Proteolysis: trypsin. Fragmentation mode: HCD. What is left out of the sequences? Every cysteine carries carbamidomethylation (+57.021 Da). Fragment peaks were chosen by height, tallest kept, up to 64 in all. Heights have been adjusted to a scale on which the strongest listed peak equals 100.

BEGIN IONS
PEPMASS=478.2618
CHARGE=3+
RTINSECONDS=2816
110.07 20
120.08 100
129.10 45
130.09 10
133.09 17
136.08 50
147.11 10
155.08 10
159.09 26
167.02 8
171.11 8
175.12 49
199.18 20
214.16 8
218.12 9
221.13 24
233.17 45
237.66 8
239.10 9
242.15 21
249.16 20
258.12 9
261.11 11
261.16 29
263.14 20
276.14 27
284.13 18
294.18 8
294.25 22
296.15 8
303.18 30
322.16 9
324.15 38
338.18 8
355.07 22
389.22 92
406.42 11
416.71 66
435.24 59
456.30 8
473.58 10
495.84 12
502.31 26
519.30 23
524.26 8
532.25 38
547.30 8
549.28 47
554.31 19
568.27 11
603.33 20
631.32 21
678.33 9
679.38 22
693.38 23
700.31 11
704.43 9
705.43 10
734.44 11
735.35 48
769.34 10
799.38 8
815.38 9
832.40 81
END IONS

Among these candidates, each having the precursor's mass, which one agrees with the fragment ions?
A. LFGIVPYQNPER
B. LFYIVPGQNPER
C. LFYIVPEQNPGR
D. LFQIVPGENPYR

D - LFQIVPGENPYR. The b and y ion matches total 3 for A, 3 for B, 2 for C and 12 for D.

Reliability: 99%
Matched peaks:
imm(F): 120.08
imm(Y): 136.08
int. PG: 155.08
y1: 175.12
int. QI-28: 214.16
y3^2: 218.12
a2: 233.17
int. QI: 242.15
b2: 261.16
int. FQ: 276.14
int. PGE: 284.13
y2: 338.18
b3: 389.22
y7^2: 416.71
y3: 435.24
b4: 502.31
y4-17: 532.25
y4: 549.28
y5: 678.33
y6: 735.35
y7-17: 815.38
y7: 832.40